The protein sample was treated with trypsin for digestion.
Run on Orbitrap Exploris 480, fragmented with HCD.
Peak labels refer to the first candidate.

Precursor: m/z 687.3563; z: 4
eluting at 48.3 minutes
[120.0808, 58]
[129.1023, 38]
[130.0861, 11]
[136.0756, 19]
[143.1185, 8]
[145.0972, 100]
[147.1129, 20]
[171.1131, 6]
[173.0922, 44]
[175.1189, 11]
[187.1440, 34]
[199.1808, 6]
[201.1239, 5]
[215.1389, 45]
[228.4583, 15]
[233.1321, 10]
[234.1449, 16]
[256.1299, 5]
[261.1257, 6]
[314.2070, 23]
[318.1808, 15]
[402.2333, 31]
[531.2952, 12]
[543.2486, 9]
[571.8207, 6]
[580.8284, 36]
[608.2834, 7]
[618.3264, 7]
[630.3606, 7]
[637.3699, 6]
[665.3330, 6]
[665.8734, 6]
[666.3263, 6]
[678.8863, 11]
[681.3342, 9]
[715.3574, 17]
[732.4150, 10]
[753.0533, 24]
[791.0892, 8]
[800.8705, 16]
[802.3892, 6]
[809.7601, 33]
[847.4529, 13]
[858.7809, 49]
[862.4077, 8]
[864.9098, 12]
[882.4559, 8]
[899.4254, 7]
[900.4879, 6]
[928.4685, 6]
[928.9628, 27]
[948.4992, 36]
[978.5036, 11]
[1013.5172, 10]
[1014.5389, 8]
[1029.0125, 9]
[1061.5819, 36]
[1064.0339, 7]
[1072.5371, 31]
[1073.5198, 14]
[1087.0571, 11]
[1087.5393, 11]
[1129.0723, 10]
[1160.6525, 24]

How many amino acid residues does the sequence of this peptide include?
26 amino acid residues.

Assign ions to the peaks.
  147.11 y1
  234.14 y2
  402.23 y4
  618.33 y6
  862.41 y8
  800.87 y15++
  864.91 y16++
  928.96 y17++
  978.50 y18++
  1029.01 y19++
  1072.54 y20++
  715.36 y20+++
  1129.07 y21++
  753.05 y21+++
  809.76 y23+++
  858.78 y24+++
  882.46 y25+++
  173.09 b2
  129.10 y1-H2O
  130.09 y1-NH3
  1064.03 y20-NH3++
  145.10 a2
  143.12 int(GI-CO)
  171.11 int(GI)
  201.12 int(IS)
  256.13 int(PAS)
  314.21 int(IIS)
  318.18 int(FGI)
  120.08 imm(F)

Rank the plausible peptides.
1) TAFGIISTVKKPRPSEGDEDCLPASK - almost certain, 99%

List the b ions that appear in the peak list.
b2.